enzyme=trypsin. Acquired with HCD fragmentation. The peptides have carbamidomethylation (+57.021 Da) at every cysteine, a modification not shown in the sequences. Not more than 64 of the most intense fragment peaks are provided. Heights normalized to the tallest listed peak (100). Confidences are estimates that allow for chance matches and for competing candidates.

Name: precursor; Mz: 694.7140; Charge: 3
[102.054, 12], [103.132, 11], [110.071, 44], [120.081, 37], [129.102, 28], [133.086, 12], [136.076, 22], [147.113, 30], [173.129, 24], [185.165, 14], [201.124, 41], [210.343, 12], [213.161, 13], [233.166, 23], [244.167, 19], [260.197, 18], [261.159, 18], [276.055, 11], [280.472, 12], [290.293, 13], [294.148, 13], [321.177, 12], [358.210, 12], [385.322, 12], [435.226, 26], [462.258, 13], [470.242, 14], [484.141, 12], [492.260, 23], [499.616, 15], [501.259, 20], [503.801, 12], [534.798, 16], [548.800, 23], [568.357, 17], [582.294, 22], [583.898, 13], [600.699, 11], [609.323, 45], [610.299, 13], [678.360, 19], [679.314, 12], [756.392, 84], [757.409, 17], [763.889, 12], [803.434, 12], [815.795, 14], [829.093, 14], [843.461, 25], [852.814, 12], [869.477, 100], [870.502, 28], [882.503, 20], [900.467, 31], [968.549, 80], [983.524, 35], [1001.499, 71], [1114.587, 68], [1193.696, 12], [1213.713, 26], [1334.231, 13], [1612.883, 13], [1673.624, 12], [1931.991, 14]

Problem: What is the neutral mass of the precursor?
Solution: Neutral mass = 3 × (m/z − 1.00728) = 2081.120 Da.

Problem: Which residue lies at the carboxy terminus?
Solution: Lysine, i.e. K.

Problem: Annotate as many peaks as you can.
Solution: 147.113 y1 +K | 260.197 y2 +L | 462.258 y4 +SD | 609.323 y5 +F | 756.392 y6 +F | 869.477 y7 +L | 968.549 y8 +V | 201.124 b2 +TV | 1001.499 b10 | 501.259 b10(2+) | 1114.587 b11 +L | 129.102 y1-H2O | 548.800 b11-H2O(2+) | 173.129 a2 | 185.165 internal VL-CO | 213.161 internal VL | 233.166 internal LF-CO | 261.159 internal LF | 120.081 immonium F

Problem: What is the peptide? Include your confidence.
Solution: {"TVLRGNSDGTLVLFFSDLK": "99%"}